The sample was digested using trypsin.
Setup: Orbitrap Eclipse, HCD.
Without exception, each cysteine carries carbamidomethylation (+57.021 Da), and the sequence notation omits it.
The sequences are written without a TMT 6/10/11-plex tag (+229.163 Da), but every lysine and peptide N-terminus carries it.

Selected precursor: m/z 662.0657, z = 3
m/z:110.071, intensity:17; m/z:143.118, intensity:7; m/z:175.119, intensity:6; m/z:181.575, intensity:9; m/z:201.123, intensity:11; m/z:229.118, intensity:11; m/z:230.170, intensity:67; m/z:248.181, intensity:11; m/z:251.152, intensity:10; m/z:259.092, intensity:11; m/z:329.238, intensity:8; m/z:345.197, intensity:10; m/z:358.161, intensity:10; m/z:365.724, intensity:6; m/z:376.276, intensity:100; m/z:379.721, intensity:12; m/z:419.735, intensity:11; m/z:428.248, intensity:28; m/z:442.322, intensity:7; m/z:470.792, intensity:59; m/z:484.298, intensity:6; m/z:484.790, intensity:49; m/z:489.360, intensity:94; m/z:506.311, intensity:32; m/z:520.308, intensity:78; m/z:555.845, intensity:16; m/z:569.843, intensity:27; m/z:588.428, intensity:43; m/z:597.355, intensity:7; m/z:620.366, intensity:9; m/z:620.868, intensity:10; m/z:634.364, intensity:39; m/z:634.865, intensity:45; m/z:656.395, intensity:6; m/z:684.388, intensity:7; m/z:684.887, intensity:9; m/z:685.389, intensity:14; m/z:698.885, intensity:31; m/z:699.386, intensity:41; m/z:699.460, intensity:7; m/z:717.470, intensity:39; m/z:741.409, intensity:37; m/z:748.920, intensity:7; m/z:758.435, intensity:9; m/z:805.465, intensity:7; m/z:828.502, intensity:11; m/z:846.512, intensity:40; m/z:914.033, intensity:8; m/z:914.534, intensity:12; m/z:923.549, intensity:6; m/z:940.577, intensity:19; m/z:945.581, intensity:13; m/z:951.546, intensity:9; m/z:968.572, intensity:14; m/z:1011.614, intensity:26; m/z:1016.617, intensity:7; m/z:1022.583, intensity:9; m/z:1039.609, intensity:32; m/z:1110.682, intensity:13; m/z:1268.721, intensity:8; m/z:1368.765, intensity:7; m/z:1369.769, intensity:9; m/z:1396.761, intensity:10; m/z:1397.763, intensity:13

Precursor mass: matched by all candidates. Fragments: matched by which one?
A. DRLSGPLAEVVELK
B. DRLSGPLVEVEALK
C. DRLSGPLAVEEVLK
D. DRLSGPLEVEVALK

(C)

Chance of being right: 99%
Fragment assignments: 376.28 [y(1)], 489.36 [y(2)], 588.43 [y(3)], 717.47 [y(4)], 846.51 [y(5)], 945.58 [y(6)], 1016.62 [y(7)], 345.20 [b(1)], 251.15 [b(2)++], 758.44 [b(5)], 379.72 [b(5)++], 428.25 [b(6)++], 968.57 [b(7)], 484.79 [b(7)++], 1039.61 [b(8)], 520.31 [b(8)++], 569.84 [b(9)++], 634.36 [b(10)++], 1396.76 [b(11)], 698.89 [b(11)++], 699.46 [y(4)-H2O], 828.50 [y(5)-H2O], 597.36 [b(3)-NH3], 684.39 [b(4)-NH3], 741.41 [b(5)-NH3], 419.74 [b(6)-NH3++], 951.55 [b(7)-NH3], 1022.58 [b(8)-NH3], 940.58 [a(7)], 1011.61 [a(8)], 1368.77 [a(11)], 656.40 [parent-NH3+++], 201.12 [internal LS], 229.12 [internal VE], 259.09 [internal EE], 358.16 [internal VEE], 230.17 [intact tag], 634.87 [b(10)++ iso1], 699.39 [b(11)++ iso1], 1369.77 [a(11) iso1], 1397.76 [b(11) iso1]